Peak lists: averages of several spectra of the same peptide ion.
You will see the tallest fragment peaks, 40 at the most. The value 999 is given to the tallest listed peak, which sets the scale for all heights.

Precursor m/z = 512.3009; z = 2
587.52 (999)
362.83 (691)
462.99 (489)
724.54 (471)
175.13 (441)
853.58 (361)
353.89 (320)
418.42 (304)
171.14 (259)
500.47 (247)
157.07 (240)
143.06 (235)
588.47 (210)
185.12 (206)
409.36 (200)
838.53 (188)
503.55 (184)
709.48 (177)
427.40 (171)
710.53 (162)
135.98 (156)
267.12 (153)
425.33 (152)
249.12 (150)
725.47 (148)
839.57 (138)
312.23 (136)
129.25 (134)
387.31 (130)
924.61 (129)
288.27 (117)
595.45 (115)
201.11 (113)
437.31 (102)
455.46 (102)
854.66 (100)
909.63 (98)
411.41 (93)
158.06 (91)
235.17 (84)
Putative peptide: VAEHSLVLR
ID confidence: 0.99
Theoretical neutral mass: 1022.5873 Da; Share of listed intensity explained: 67%; Residues the ladder does not order: none
Annotation:
  171.14 b2
  175.13 y1
  288.27 y2
  353.89 y6-H2O^2
  362.83 y6^2
  387.31 y3
  418.42 y7-H2O^2
  425.33 b8^2
  427.40 y7^2
  437.31 b4
  462.99 y8^2
  500.47 y4
  503.55 parent-H2O^2
  587.52 y5
  588.47 y5+i
  724.54 y6
  725.47 y6+i
  853.58 y7
  854.66 y7+i
  924.61 y8

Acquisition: Sample species: Zea mays. Peptide fragmentation: HCD. Fragment masses are of low resolution, good to about 0.5 m/z.